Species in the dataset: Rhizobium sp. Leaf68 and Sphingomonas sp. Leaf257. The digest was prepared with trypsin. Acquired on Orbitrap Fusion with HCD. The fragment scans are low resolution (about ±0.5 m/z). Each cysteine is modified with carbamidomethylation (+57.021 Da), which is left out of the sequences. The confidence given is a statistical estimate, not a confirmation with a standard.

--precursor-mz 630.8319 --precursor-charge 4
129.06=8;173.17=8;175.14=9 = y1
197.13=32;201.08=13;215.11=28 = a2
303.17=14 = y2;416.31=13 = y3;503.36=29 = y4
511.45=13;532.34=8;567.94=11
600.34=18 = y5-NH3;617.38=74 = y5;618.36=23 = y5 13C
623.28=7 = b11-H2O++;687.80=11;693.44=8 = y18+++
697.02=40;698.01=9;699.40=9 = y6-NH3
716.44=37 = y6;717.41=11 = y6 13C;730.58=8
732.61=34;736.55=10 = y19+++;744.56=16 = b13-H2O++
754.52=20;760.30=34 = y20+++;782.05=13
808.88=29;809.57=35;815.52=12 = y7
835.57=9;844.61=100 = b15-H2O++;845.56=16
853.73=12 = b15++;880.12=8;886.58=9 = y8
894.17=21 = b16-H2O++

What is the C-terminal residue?
R = arginine.

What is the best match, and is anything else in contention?
EIAEETVRPTHLEEAVVNSLQR
Confidence: near certain, 99%

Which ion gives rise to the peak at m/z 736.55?
m/z 736.55 = y19+++; the last 19 residues (EETVRPTHLEEAVVNSLQR), charge 3+.